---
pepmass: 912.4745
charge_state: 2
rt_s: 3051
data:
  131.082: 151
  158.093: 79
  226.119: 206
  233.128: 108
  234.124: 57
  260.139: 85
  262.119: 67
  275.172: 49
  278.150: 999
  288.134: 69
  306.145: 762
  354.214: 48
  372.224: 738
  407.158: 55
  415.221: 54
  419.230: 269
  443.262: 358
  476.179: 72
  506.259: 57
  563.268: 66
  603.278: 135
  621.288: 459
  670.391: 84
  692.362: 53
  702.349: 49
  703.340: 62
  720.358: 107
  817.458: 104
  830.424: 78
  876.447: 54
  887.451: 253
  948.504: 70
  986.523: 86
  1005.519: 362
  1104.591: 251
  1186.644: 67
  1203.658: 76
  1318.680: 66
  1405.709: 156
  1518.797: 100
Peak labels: 275.172: y2 +QK, 372.224: y3 +P, 443.262: y4 +A, 670.391: y6 +NI, 817.458: y7 +F, 948.504: y8 +M, 1005.519: y9 +G, 1104.591: y10 +V, 1203.658: y11 +V, 1318.680: y12 +D, 1405.709: y13 +S, 1518.797: y14 +L, 306.145: b2 +(+57.02)-TF, 419.230: b3 +L, 506.259: b4 +S, 621.288: b5 +D, 720.358: b6 +V, 876.447: b8 +VG, 354.214: y3-18, 288.134: b2-18, 603.278: b5-18, 702.349: b6-18, 131.082: a1, 278.150: a2, 692.362: a6, 226.119: internal PQ, 234.124: internal FN-28, 262.119: internal FN, 415.221: internal LSDV
Possible peptides:
* (+57.02)-TFLSDVVGMFNIAPQK (prob. 0.70)

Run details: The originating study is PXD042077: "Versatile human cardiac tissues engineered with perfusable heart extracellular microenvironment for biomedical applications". The sample comes from Sus scrofa domesticus. Recorded for this sample: material: decellularized heart extracellular matrix hydrogel. Proteins were proteolysed with trypsin. Instrument: Q Exactive HF (fragmentation by HCD).